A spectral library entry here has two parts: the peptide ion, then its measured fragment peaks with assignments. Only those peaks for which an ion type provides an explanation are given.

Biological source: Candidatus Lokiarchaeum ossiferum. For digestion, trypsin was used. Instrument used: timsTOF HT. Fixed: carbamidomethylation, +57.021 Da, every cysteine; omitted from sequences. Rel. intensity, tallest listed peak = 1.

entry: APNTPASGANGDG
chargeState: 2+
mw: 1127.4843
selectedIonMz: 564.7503
peak_mz: [552.283,577.223,356.191,749.360,313.149,696.324,745.324,639.309,481.237,384.194,728.283,727.305,767.378,881.404,853.422,473.163]
height: [1.000,0.717,0.653,0.624,0.613,0.611,0.598,0.521,0.460,0.435,0.435,0.414,0.379,0.327,0.318,0.289]
ann: ["b6","y7","a4","b9-H2O","int PNT","b8","y9","b7","b5","b4","y9-NH3","y9-H2O","b9","b10","a10","y6-NH3"]
Assignment confidence: confident

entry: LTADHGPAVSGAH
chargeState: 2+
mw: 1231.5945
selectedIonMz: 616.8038
peak_mz: [500.734,509.746,538.261,1018.454,695.339,862.444,1077.530,560.266,638.336,470.238,607.795,371.168]
height: [1.000,0.988,0.962,0.918,0.849,0.843,0.774,0.680,0.635,0.604,0.572,0.484]
ann: ["y11-H2O^2","y11^2","b5","y11","y8","b9","b12","y12^2","y7","y5","parent-H2O^2","y4"]
Assignment confidence: confident

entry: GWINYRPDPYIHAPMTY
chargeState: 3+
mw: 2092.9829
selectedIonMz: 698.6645
peak_mz: [926.451,925.950,869.411,906.429,244.104,956.961,1092.523,511.221,948.463,756.879,652.803,692.668,546.762,947.965,783.889,948.448,623.297,730.853,537.755,283.124]
height: [1.000,0.741,0.730,0.271,0.145,0.139,0.109,0.097,0.096,0.094,0.086,0.086,0.071,0.070,0.067,0.066,0.058,0.056,0.051,0.050]
ann: ["y15^2 iso1","y15^2","y14^2","b15^2","b2","b16^2","y9","y4","b16-H2O^2 iso1","b12^2","y11^2","parent-H2O^3","y9^2","b16-H2O^2","b13-NH3^2","b16-NH3^2","b10-NH3^2","y12^2","y9-H2O^2","y2"]
Assignment confidence: confident

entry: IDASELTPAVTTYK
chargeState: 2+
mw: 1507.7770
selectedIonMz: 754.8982
peak_mz: [880.481,779.430,516.228,512.273,993.567,629.309,730.360,1122.608,1209.653,300.153,863.467,369.174,746.381,310.171,601.322,611.307,488.234,1280.672,631.841]
height: [1.000,0.874,0.313,0.283,0.269,0.256,0.204,0.190,0.144,0.143,0.124,0.101,0.089,0.078,0.077,0.077,0.077,0.068,0.067]
ann: ["y8","y7","b5","y4","y9","b6","b7","y10","y11","b3","y8-NH3","b4-H2O","parent-NH3^2","y2","a6","b6-H2O","a5","y12","y12-H2O^2"]
Assignment confidence: confident